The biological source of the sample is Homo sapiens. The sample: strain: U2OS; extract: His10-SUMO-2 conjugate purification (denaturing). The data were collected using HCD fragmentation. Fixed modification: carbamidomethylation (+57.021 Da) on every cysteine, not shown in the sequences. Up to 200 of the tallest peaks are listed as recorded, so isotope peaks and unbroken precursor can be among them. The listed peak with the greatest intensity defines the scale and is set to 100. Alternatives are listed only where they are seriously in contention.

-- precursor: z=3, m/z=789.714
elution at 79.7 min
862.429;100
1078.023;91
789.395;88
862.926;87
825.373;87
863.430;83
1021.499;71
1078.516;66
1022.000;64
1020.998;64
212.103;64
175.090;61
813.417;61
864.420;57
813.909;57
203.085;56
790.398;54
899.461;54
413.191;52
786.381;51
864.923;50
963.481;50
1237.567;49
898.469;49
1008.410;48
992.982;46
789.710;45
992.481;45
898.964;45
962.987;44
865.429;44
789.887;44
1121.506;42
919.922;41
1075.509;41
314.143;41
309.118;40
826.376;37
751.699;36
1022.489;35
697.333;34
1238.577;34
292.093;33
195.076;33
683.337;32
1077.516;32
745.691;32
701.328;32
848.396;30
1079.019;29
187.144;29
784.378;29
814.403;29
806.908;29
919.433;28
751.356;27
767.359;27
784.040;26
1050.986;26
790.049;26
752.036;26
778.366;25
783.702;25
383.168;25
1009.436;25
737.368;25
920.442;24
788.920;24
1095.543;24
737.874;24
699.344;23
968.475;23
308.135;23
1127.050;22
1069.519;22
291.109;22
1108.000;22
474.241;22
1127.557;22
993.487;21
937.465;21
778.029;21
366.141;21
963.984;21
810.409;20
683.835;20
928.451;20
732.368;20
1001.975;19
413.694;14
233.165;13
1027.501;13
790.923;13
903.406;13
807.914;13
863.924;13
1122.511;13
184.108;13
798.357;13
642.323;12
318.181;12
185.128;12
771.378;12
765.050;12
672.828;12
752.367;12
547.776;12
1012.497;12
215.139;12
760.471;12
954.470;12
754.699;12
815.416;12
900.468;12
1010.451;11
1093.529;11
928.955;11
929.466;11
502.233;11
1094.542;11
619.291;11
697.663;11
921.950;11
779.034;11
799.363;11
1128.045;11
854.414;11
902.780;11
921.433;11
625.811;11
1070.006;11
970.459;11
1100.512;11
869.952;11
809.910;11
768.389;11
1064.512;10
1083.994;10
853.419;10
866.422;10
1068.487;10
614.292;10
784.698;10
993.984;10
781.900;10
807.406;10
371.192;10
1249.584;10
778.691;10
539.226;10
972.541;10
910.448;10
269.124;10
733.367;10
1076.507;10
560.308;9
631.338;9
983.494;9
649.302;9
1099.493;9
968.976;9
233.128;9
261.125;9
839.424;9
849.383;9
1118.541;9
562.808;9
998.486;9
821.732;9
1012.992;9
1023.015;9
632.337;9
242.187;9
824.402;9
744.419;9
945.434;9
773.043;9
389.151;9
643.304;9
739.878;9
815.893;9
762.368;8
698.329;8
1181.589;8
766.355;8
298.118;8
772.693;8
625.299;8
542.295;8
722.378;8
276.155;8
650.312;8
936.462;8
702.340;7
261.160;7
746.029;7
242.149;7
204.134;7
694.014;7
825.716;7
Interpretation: NPNGPYPYTLKLCFSTAQHAS with an M+1 precursor
Match probability: 90%
Mods: only the fixed ones | Formula: C106H156N28O32S | Theoretical neutral mass: 2365.1161 Da | Explained intensity: 37% | From protein: Heterogeneous nuclear ribonucleoprotein L (HNRNPL, P14866) | Location: 569-589 | Protein's organism: Homo sapiens | Stretches of unproven order: N1-P2, P5-Y6, T9-L10, T16-A17, A20-S21
Peak annotations:
mz,ion
184.108,a2
195.076,b2-NH3
212.103,b2
269.124,int. PNG
308.135,b3-H2O
309.118,b3-NH3
314.143,y3
366.141,b4-NH3
383.168,b4
614.292,y6
625.299,y11(2+)
672.828,y12-H2O(2+)
701.328,y7
732.368,y13(2+)
751.356,b13-NH3(2+)
783.702,precursor-NH3(3+)
784.040,precursor-NH3(3+) 13C
784.378,precursor-NH3(3+) 13C2
813.909,y14(2+)
814.403,y14(2+) 13C
824.402,b14-H2O(2+)
848.396,y8
853.419,y15-H2O(2+)
862.429,y15(2+)
862.926,y15(2+) 13C
863.430,y15(2+) 13C2
863.924,y15(2+) 13C3
903.406,b8
954.470,b17-NH3(2+)
962.987,b17(2+)
963.481,b17(2+) 13C
963.984,b17(2+) 13C2
983.494,y17-H2O(2+)
992.481,y17(2+)
992.982,y17(2+) 13C
993.487,y17(2+) 13C2
993.984,y17(2+) 13C3
1008.410,y9
1012.497,y18-NH3(2+)
1012.992,y18-NH3(2+) 13C
1020.998,y18(2+)
1021.499,y18(2+) 13C
1022.000,y18(2+) 13C2
1069.519,y19-NH3(2+)
1078.023,y19(2+)
1078.516,y19(2+) 13C
1079.019,y19(2+) 13C2
1095.543,b19(2+)
1100.512,b10-NH3
1121.506,y10
1122.511,y10 13C
1249.584,y11